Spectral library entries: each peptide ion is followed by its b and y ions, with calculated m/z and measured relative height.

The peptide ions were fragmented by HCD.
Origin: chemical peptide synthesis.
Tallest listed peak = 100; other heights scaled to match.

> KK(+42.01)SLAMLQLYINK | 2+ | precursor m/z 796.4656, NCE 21
mz 147.113 intensity 11 "y_1+"
mz 261.156 intensity 65 "y_2+"
mz 299.208 intensity 44 "b_2+"
mz 374.240 intensity 34 "y_3+"
mz 471.776 intensity 6 "b_8++"
mz 499.324 intensity 13 "b_4+"
mz 528.318 intensity 9 "b_9++"
mz 537.303 intensity 26 "y_4+"
mz 570.361 intensity 10 "b_5+"
mz 609.849 intensity 11 "b_10++"
mz 650.387 intensity 12 "y_5+"
mz 666.391 intensity 8 "b_11++"
mz 701.401 intensity 8 "b_6+"
mz 732.418 intensity 90 "y_12++"
mz 814.486 intensity 31 "b_7+"
mz 891.530 intensity 12 "y_7+"
mz 942.544 intensity 13 "b_8+"
mz 1022.570 intensity 23 "y_8+"
mz 1055.628 intensity 34 "b_9+"
mz 1093.607 intensity 31 "y_9+"
mz 1206.692 intensity 14 "y_10+"
mz 1218.692 intensity 32 "b_10+"
mz 1293.724 intensity 100 "y_11+"
mz 1331.776 intensity 59 "b_11+"
mz 1463.829 intensity 57 "y_12+"

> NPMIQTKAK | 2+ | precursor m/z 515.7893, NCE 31
mz 147.113 intensity 13 "y_1+"
mz 212.103 intensity 23 "b_2+"
mz 218.150 intensity 10 "y_2+"
mz 343.143 intensity 21 "b_3+"
mz 447.293 intensity 8 "y_4+"
mz 458.768 intensity 100 "y_8++"
mz 575.351 intensity 29 "y_5+"
mz 688.435 intensity 51 "y_6+"
mz 819.476 intensity 36 "y_7+"

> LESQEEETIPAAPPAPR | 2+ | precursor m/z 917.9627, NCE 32
mz 243.134 intensity 9 "b_2+"
mz 272.172 intensity 5 "y_2+"
mz 330.166 intensity 2 "b_3+"
mz 440.262 intensity 3 "y_4+"
mz 458.225 intensity 2 "b_4+"
mz 537.314 intensity 56 "y_5+"
mz 587.267 intensity 3 "b_5+"
mz 608.352 intensity 6 "y_6+"
mz 679.389 intensity 3 "y_7+"
mz 716.310 intensity 2 "b_6+"
mz 776.441 intensity 100 "y_8+"
mz 845.352 intensity 2 "b_7+"
mz 889.525 intensity 9 "y_9+"
mz 946.400 intensity 2 "b_8+"
mz 990.573 intensity 11 "y_10+"
mz 1119.616 intensity 8 "y_11+"
mz 1248.658 intensity 8 "y_12+"
mz 1377.701 intensity 5 "y_13+"
mz 1592.792 intensity 1 "y_15+"

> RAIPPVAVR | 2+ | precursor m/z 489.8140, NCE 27
mz 175.119 intensity 100 "y_1+"
mz 228.146 intensity 7 "b_2+"
mz 268.171 intensity 7 "b_5++"
mz 274.187 intensity 6 "y_2+"
mz 317.705 intensity 5 "b_6++"
mz 319.703 intensity 17 "y_6++"
mz 341.230 intensity 23 "b_3+"
mz 353.224 intensity 13 "b_7++"
mz 541.346 intensity 6 "y_5+"
mz 634.404 intensity 32 "b_6+"
mz 638.398 intensity 57 "y_6+"
mz 705.441 intensity 61 "b_7+"
mz 751.482 intensity 21 "y_7+"
mz 804.509 intensity 78 "b_8+"
mz 822.520 intensity 62 "y_8+"

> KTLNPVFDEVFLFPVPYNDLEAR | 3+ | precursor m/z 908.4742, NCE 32
mz 175.119 intensity 3 "y_1+"
mz 246.156 intensity 8 "y_2+"
mz 457.277 intensity 5 "b_4+"
mz 488.283 intensity 11 "y_4+"
mz 489.238 intensity 29 "y_8++"
mz 522.772 intensity 8 "b_9++"
mz 538.772 intensity 1 "y_9++"
mz 554.330 intensity 1 "b_5+"
mz 572.306 intensity 7 "b_10++"
mz 587.299 intensity 4 "y_10++"
mz 603.310 intensity 2 "y_5+"
mz 645.840 intensity 6 "b_11++"
mz 653.398 intensity 3 "b_6+"
mz 660.833 intensity 6 "y_11++"
mz 717.353 intensity 8 "y_6+"
mz 800.466 intensity 4 "b_7+"
mz 880.416 intensity 7 "y_7+"
mz 915.493 intensity 4 "b_8+"
mz 977.469 intensity 72 "y_8+"
mz 1044.536 intensity 17 "b_9+"
mz 1076.537 intensity 9 "y_9+"
mz 1143.604 intensity 24 "b_10+"
mz 1173.590 intensity 100 "y_10+"
mz 1290.673 intensity 17 "b_11+"
mz 1320.658 intensity 14 "y_11+"
mz 1403.757 intensity 9 "b_12+"
mz 1433.742 intensity 2 "y_12+"
mz 1550.825 intensity 5 "b_13+"

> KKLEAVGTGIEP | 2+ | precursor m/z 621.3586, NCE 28
mz 116.071 intensity 100 "y_1+"
mz 245.113 intensity 13 "y_2+"
mz 257.197 intensity 3 "b_2+"
mz 370.281 intensity 4 "b_3+"
mz 414.253 intensity 2 "b_8++"
mz 442.764 intensity 7 "b_9++"
mz 499.306 intensity 17 "b_10++"
mz 563.827 intensity 93 "b_11++"
mz 570.361 intensity 10 "b_5+"
mz 573.288 intensity 2 "y_6+"
mz 669.429 intensity 23 "b_6+"
mz 726.451 intensity 3 "b_7+"
mz 827.499 intensity 10 "b_8+"
mz 884.520 intensity 20 "b_9+"
mz 997.604 intensity 49 "b_10+"
mz 1126.647 intensity 58 "b_11+"

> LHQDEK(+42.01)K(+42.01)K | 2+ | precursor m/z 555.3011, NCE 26
mz 147.113 intensity 11 "y_1+"
mz 251.150 intensity 73 "b_2+"
mz 379.209 intensity 14 "b_3+"
mz 498.759 intensity 100 "y_7++"
mz 731.393 intensity 21 "y_5+"
mz 793.384 intensity 4 "b_6+"
mz 859.452 intensity 77 "y_6+"
mz 963.489 intensity 4 "b_7+"